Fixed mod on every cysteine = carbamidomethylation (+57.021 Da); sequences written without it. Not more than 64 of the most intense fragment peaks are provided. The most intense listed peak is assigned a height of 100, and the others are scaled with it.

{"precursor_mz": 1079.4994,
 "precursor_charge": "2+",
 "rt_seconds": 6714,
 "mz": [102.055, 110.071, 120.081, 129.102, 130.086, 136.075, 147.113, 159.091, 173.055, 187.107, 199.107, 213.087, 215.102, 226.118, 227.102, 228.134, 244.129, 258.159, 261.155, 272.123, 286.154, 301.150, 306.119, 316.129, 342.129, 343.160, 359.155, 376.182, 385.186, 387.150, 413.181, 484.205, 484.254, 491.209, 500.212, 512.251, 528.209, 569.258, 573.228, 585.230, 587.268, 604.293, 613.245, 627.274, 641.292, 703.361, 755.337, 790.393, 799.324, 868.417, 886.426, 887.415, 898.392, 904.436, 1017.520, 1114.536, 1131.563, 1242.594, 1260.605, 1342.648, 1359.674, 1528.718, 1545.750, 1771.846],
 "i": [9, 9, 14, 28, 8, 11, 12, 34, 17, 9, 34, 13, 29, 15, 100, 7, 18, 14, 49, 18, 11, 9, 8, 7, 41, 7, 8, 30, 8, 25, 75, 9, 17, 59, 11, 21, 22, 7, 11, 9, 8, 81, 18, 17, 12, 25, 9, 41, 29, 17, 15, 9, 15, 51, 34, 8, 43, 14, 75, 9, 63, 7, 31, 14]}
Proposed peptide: GDVDPEWVENLNSVLDDNK (prob. 99%)
Mods: none | Formula: C92H140N24O36 | Calculated monoisotopic mass: 2156.9862 Da | Error: -0.9 ppm | Bond coverage: 17 of 18 | Protein match: Cytoplasmic dynein 1 heavy chain 1 (DYNC1H1, Q14204) | Location: 2305-2323 | Species: Homo sapiens | Residues whose order the peaks leave open: G1-D2
Fragment matches:
227.102: PE internal
604.293: y5
413.181: PEW internal
1260.605: y11
1359.674: y12
491.209: y4
904.436: y8
261.155: y2
1131.563: y10
790.393: y7
342.129: DPE internal
1017.520: y9
159.091: W immonium
199.107: PE-CO internal
1545.750: y13
376.182: y3
799.324: b7
215.102: DV internal
129.102: y1-H2O
387.150: b4
703.361: y6
528.209: DPEW internal
512.251: PEWV internal
272.123: b3
613.245: b6
244.129: a3
173.055: b2
886.426: y15 2+
898.392: b8
1771.846: y15
258.159: WV-CO internal
1242.594: y11-H2O
213.087: DP internal
641.292: PEWVE internal
147.113: y1
286.154: WV internal
887.415: y8-NH3
102.055: E immonium
187.107: SV internal
484.205: b5
755.337: PEWVEN internal
301.150: NSV internal
1342.648: y12-NH3
1114.536: y10-NH3
587.268: y5-NH3
130.086: y1-NH3
359.155: y3-NH3
316.129: EW internal
343.160: VEN internal
1528.718: y13-NH3
228.134: NL internal

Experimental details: organism=Homo sapiens. Experimental condition: material: T lymphocyte nuclei; extract: TiO2 phosphopeptide enrichment; silac mix: resting vs IL-2 stimulated 5 min. Fragmentation mode: HCD.